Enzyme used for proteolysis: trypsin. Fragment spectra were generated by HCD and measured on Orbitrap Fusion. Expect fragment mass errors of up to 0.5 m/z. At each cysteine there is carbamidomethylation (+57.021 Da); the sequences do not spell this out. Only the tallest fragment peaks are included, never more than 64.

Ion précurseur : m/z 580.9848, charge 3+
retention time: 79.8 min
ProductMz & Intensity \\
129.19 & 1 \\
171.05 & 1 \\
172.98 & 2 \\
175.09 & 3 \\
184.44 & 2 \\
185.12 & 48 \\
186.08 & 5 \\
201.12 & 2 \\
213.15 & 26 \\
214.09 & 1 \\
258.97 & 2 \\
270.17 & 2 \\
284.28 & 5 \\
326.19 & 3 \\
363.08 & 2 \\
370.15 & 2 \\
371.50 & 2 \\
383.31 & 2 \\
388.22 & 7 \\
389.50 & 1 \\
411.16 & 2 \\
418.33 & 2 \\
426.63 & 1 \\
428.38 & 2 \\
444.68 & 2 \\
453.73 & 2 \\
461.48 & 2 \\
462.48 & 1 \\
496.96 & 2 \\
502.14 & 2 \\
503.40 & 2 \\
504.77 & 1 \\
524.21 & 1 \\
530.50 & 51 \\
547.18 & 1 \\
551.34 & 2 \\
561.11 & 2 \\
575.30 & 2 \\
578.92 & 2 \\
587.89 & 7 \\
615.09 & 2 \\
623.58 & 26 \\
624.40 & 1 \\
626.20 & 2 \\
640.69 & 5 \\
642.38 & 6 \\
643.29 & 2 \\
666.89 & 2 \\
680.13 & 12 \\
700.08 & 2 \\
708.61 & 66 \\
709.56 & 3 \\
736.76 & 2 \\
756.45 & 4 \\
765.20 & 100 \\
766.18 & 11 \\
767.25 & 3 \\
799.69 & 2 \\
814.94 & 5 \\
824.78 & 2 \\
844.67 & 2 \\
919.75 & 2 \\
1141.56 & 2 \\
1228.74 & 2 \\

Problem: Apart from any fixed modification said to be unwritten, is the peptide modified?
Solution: No, nothing to report.

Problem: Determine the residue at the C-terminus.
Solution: Arginine, R.

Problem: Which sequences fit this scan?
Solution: LVLGIADGWLEADGRR
Probability: 99%

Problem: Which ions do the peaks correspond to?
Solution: 175.09 = y1; 388.22 = y3; 530.50 = y9++; 587.89 = y10++; 623.58 = y11++; 680.13 = y12++; 708.61 = y13++; 765.20 = y14++; 213.15 = b2; 326.19 = b3; 383.31 = b4; 284.28 = b6++; 578.92 = y10-H2O++; 185.12 = a2

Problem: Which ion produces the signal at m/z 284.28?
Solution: m/z 284.28 is due to b6++, that is, the first 6 residues (LVLGIA), charge 2+.

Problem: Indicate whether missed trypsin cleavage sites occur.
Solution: 1, located after R15.

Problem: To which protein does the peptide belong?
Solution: 3-hydroxydecanoyl-[acyl-carrier-protein] dehydratase (fabA, A0A1S1P7Z1), residues 150 to 165.

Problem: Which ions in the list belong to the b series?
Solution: b2, b3, b4 and b6.